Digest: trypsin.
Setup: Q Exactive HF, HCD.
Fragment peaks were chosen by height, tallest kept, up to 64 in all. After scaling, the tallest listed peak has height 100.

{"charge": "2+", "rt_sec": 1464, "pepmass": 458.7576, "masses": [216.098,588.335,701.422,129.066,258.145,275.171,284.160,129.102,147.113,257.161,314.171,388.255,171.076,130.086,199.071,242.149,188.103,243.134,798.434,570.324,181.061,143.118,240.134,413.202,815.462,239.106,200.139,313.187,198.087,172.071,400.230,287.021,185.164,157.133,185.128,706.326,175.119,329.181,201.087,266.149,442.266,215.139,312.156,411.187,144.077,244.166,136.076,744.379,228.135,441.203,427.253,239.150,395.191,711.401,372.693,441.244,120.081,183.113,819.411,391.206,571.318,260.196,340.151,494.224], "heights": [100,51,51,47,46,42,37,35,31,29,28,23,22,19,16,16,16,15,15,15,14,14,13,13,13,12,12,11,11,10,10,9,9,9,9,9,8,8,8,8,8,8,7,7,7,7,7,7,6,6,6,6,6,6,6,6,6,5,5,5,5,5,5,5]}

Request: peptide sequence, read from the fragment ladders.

The precursor ion at m/z 458.7576 carries charge 2+, so its neutral mass is 915.501 Da.

y ladder, read from the C-terminal end, beginning with water plus a proton (19.018):
y1 147.113: +128.095 = K
y2 275.171: +128.058 = Q
y3 388.255: +113.084 = L/I
y5 588.335: +200.080 = a gap that could be A + E
y6 701.422: +113.087 = L/I
y7 815.462: +114.040 = N
Final y -> MH+: 101.05 = T

Stepping through the b ions from the N-terminus, beginning from a proton (1.007):
b2 216.098: +215.091 = a gap that could be N + T, or Q + S
b3 329.181: +113.083 = L/I

Reading, N- to C-terminus: TNL[200.080]LQK (unresolved stretches are given as masses). Mass does not tell L from I, so L stands for either.

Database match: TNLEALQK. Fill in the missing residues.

200.080 = EA (calculated 200.080)
The whole peptide comes to 915.503 Da, against 915.501 measured.

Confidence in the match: secure
Annotated peaks:
m/z 147.113: y(1)
m/z 275.171: y(2)
m/z 388.255: y(3)
m/z 588.335: y(5)
m/z 701.422: y(6)
m/z 815.462: y(7)
m/z 216.098: b(2)
m/z 329.181: b(3)
m/z 129.102: y(1)-18
m/z 130.086: y(1)-17
m/z 257.161: y(2)-18
m/z 258.145: y(2)-17
m/z 442.266: y(4)-17
m/z 570.324: y(5)-18
m/z 798.434: y(7)-17
m/z 198.087: b(2)-18
m/z 199.071: b(2)-17
m/z 312.156: b(3)-17
m/z 188.103: a(2)
m/z 157.133: AL-28 internal
m/z 185.128: AL internal
m/z 200.139: NL-28 internal
m/z 201.087: EA internal
m/z 215.139: LE-28 internal
m/z 228.135: NL internal
m/z 242.149: LQ internal
m/z 243.134: LE internal
m/z 313.187: ALQ internal
m/z 314.171: LEA internal
m/z 427.253: LEAL internal